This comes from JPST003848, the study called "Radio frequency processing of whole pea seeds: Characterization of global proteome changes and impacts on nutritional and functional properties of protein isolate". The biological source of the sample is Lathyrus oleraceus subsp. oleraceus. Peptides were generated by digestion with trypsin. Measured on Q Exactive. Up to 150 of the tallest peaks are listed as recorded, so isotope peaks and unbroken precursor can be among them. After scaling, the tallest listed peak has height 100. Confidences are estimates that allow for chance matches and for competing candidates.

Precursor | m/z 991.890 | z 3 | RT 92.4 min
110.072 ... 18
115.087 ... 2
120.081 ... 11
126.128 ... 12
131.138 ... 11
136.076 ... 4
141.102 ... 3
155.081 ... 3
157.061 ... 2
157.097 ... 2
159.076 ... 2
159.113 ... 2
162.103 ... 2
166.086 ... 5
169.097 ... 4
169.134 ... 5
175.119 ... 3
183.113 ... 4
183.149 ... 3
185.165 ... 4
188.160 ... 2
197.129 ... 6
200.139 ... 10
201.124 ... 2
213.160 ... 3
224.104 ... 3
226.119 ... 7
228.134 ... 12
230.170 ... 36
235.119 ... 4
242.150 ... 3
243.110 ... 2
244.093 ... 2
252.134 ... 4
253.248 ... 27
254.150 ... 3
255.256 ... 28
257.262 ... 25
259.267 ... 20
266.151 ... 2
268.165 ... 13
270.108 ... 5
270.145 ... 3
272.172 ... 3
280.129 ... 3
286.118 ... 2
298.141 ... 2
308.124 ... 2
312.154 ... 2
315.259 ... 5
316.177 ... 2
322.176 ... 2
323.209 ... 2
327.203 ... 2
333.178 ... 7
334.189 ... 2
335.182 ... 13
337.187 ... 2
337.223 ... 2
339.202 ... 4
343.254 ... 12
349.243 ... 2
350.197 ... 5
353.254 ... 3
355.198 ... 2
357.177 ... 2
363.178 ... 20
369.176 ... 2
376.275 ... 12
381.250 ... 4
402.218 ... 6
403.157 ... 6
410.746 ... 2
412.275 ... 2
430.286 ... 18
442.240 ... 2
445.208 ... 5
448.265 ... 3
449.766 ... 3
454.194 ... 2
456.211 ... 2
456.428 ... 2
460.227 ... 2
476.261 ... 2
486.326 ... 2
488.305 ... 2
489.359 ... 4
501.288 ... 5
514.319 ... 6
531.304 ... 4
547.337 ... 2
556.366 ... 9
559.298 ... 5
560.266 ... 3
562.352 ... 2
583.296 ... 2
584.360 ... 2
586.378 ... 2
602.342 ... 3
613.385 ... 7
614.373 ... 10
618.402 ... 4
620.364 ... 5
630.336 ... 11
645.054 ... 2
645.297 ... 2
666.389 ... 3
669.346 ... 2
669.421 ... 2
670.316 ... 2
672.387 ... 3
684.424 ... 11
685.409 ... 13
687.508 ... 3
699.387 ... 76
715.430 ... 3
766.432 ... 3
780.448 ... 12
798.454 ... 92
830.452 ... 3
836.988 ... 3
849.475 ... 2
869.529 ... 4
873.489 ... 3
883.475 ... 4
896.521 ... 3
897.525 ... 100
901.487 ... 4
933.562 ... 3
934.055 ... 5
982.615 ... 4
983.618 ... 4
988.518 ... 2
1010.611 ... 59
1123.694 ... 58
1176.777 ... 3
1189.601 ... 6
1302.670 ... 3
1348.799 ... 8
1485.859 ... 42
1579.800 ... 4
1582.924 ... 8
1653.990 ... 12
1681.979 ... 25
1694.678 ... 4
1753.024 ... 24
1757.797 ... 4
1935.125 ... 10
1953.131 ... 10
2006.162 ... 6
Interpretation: [TMT6plex]-LSPGDVVIIPAGHPVAISASSNLNLVGF (0.99)
Modifications: a TMT 6/10/11-plex tag on the N-terminus
Calculated mass: 2972.6538 Da
Protein: Cupin type-1 domain-containing protein (KIW84_065582, A0A9D5ACP5)
Residues: 470-497
Species: Pisum sativum
Annotation: 110.072 = imm. H, 120.081 = imm. F, 126.128 = tag reporter, 131.138 = tag reporter, 141.102 = int. PA-CO, 155.081 = int. PG, 157.097 = int. VG, 159.076 = int. SA, 166.086 = y1, 169.097 = int. PA, 169.134 = int. PV-CO, 183.113 = int. IS-H2O, 185.165 = int. VI-CO, 197.129 = int. PV, 200.139 = int. NL-CO, 201.124 = int. IS, 213.160 = int. VI, 226.119 = int. PAG, 228.134 = int. NL, 230.170 = cleaved tag, 235.119 = int. HP, 268.165 = int. PVA, 270.108 = int. PGD, 315.259 = a1, 322.176 = y3, 327.203 = int. NLV, 334.189 = int. HPV, 339.202 = int. IPAG, 343.254 = b1, 363.178 = int. PAGH, 369.176 = int. PGDV, 381.250 = int. PVAI, 412.275 = b2-H2O, 430.286 = b2, 460.227 = int. PAGHP, 556.366 = a4, 559.298 = int. PAGHPV, 584.360 = b4, 699.387 = b5, 780.448 = b6-H2O, 798.454 = b6, 869.529 = a7, 897.525 = b7, 933.562 = b17^2, 982.615 = a8, 983.618 = a8 isotope, 1010.611 = b8, 1123.694 = b9, 1348.799 = b12, 1485.859 = b13, 1582.924 = b14, 1653.990 = a15, 1681.979 = b15, 1753.024 = b16, 1935.125 = b18-H2O, 1953.131 = b18, 2006.162 = b19-H2O